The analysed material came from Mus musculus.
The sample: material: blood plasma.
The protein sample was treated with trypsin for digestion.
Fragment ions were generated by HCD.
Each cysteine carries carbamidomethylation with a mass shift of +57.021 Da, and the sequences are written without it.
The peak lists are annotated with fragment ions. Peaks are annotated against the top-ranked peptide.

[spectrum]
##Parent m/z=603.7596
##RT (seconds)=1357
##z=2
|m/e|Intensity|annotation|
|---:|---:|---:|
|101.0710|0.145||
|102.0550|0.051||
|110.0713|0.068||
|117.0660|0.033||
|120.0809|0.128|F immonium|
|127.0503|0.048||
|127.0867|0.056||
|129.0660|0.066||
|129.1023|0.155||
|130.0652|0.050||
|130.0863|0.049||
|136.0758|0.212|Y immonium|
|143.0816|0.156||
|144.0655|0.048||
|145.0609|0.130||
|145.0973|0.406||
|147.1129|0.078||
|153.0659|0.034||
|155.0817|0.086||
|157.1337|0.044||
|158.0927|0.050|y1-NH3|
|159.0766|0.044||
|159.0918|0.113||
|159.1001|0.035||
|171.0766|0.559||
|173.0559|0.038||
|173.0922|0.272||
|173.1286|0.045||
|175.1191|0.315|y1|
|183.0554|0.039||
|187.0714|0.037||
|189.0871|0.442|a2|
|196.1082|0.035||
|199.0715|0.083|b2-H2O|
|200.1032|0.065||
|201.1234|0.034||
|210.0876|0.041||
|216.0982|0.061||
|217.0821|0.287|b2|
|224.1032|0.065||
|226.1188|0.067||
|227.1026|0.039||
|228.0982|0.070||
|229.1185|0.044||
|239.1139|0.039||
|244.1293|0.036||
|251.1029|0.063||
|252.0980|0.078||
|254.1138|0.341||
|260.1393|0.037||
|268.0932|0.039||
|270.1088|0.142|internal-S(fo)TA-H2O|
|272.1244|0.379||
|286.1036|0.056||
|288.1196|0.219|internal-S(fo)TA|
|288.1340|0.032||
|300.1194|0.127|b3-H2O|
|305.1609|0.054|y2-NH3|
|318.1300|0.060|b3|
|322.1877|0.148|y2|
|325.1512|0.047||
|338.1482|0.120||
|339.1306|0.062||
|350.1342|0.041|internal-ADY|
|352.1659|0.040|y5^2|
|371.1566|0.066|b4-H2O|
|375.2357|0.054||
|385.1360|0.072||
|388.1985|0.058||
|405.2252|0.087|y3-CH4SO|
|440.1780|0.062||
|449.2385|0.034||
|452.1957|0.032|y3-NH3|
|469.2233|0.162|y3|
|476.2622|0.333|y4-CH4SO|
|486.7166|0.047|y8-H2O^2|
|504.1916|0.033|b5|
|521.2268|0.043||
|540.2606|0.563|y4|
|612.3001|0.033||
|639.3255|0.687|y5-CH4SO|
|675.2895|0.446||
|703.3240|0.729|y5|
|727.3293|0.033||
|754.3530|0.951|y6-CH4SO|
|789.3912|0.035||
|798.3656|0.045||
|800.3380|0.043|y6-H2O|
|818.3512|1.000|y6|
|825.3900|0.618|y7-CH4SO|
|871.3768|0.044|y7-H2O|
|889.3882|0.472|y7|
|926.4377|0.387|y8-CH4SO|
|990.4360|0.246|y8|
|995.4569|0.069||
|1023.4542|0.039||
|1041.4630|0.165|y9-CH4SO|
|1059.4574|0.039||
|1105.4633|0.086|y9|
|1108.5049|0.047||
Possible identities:
* TS(fo)TADYAM(ox)FR	55%
* (fo)-TSTADYAM(ox)FR	30%
The doubt is over which residue is modified.